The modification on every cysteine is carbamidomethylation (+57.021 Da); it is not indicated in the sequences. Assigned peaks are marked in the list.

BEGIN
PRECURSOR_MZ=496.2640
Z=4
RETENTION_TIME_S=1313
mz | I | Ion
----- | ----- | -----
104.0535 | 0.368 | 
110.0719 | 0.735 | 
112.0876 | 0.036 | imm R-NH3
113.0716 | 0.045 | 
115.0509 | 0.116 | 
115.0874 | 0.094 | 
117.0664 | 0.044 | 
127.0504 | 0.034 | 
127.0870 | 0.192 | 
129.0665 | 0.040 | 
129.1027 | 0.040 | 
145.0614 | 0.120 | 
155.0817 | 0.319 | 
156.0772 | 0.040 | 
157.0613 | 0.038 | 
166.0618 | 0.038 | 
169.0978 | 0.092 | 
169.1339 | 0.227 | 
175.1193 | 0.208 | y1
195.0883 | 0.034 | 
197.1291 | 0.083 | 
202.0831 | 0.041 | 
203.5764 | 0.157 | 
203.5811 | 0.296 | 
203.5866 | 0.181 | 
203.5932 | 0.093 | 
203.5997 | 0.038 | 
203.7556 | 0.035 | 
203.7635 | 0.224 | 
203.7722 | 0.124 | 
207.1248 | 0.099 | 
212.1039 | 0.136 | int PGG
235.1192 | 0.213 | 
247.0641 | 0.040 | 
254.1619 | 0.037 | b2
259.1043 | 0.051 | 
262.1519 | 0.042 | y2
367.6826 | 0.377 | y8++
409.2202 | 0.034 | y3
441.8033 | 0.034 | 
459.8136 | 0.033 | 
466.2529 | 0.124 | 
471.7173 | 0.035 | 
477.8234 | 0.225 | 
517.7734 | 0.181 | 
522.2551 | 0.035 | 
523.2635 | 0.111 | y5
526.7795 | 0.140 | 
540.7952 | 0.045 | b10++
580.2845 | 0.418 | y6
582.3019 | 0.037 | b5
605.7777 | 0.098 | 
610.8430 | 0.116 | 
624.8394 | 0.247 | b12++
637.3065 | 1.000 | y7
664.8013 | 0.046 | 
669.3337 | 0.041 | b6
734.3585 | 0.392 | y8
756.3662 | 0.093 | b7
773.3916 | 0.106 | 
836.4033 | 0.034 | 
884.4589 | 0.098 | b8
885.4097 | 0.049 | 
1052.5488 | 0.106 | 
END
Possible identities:
  PRQEASSKPVPAPGGGGFSR, 99%
Mods: none | Molecular formula: C85H136N28O27 | Bonds covered: 13 of 19 | Protein match: Zinc finger protein 516 (ZNF516, Q92618) | Position in protein: 908-927 | Protein's organism: Homo sapiens | Order not fixed by the main ion series: P1-R2, Q3-A5, P9-V10, P11-A12

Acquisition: Biological source: Homo sapiens. Sample details: strain: U2OS; material: cells; method: Q Exactive HF; fraction: F3. Enzymatic digestion was performed using trypsin. How were the ions fragmented? By HCD.